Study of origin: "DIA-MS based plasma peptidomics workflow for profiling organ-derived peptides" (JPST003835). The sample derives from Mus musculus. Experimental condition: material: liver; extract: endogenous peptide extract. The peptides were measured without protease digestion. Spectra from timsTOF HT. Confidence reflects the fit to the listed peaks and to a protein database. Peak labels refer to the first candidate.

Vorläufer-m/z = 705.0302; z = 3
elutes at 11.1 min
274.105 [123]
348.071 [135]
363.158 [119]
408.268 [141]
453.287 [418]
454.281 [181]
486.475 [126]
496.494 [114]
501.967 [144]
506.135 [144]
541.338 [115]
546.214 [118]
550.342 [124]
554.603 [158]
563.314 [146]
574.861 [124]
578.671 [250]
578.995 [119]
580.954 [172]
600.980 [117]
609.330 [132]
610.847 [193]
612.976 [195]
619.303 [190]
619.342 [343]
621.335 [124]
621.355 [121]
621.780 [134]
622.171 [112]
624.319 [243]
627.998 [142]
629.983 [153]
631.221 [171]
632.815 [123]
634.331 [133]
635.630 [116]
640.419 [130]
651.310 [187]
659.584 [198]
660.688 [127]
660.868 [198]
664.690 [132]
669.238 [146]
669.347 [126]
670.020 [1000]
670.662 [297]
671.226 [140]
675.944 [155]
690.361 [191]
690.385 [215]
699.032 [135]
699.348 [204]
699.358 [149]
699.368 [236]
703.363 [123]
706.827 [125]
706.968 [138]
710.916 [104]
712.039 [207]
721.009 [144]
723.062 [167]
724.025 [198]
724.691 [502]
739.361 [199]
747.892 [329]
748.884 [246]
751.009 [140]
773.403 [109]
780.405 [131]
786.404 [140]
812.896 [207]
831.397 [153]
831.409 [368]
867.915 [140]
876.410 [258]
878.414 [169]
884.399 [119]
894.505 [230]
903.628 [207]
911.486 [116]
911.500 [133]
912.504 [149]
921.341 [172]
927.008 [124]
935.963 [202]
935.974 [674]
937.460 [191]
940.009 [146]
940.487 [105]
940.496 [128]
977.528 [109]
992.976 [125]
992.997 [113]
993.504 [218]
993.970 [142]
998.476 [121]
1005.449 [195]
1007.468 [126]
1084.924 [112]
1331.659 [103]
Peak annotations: 619.303 y6, 876.410 y8, 1005.449 y9, 935.974 y17(2+), 624.319 y17(3+), 992.997 y18(2+), 453.287 b4, 550.342 b5, 894.505 b8, 619.342 b11(2+), 747.892 b13(2+), 911.486 b16(2+), 940.009 b17(2+), 274.105 y3-H2O, 977.528 b9-H2O, 699.032 parent-H2O(3+), 699.358 parent-NH3(3+), 699.368 parent-H2O(3+)+i, 993.504 y18(2+)+i
Putative peptide: KNPLPSKETIEQEKQAGES (confidence 99%)
Modified residues: none
Elemental formula: C89H149N25O34
Calculated mass: 2112.0699 Da
Error: -0.5 ppm
Bond coverage: 10 of 18
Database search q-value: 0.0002
From protein: Thymosin beta-4 (Tmsb4x, P20065)
Residues: 32-50
Observed mass: 2112.069 Da